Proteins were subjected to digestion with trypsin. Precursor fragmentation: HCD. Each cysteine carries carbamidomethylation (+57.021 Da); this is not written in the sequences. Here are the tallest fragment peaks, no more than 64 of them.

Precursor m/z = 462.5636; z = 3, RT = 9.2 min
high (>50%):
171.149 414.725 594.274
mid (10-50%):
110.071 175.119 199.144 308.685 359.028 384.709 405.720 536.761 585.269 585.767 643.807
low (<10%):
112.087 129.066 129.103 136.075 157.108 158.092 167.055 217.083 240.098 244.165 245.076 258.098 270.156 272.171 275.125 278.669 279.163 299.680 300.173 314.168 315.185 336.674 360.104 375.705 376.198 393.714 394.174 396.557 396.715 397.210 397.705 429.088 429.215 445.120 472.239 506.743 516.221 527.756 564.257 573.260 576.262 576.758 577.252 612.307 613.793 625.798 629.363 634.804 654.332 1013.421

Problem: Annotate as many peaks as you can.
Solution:
* 175.119 = y1
* 244.165 = y3++
* 308.685 = y4++
* 414.725 = y6++
* 472.239 = y7++
* 536.761 = y8++
* 594.274 = y9++
* 643.807 = y10++
* 199.144 = b2
* 314.168 = b3
* 157.108 = y1-H2O
* 158.092 = y1-NH3
* 299.680 = y4-H2O++
* 300.173 = y4-NH3++
* 405.720 = y6-H2O++
* 527.756 = y8-H2O++
* 585.269 = y9-H2O++
* 634.804 = y10-H2O++
* 171.149 = a2
* 217.083 = internal DE-CO
* 245.076 = internal DE
* 360.104 = internal DED
* 654.332 = internal PDERR
* 112.087 = imm R-NH3
* 585.767 = y9-H2O++ M+1

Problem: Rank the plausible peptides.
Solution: VVDEDPDERRR (0.99)